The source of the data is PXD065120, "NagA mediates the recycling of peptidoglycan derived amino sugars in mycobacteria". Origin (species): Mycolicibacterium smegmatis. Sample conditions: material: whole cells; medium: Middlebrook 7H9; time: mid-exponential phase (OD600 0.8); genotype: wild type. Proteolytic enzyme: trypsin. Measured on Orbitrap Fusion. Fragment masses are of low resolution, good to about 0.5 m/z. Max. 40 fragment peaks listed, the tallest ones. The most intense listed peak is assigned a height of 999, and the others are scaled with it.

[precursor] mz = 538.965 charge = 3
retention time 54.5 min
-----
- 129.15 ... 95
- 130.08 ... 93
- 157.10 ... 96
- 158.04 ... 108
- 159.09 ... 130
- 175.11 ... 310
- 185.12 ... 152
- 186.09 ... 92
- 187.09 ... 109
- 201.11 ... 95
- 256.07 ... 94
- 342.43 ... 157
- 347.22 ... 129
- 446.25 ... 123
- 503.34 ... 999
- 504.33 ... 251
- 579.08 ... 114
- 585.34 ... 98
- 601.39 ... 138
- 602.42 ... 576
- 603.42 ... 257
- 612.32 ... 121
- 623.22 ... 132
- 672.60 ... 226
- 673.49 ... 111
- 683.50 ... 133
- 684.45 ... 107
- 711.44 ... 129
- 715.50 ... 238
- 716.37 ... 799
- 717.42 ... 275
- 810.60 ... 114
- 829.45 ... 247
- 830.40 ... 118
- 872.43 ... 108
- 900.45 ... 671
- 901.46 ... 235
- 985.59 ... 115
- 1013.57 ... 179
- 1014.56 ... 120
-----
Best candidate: TRDVEDIAIVGVATR
P(correct): 99%
Modifications: none
Chemical formula: C68H119N21O24
Calculated mass: 1613.8737 Da
Fragment matches:
y5 503.34
b6 716.37
b8 900.45
y6 602.42
y1 175.11
b6 isotope 717.42
y6 isotope 603.42
y5 isotope 504.33
b7 829.45
y7 715.50
b8 isotope 901.46
b9 1013.57
b5 601.39
y3 347.22
y4 446.25
b7 isotope 830.40
b3++ 187.09
b11++ or y6-NH3 585.34
y1-H2O 157.10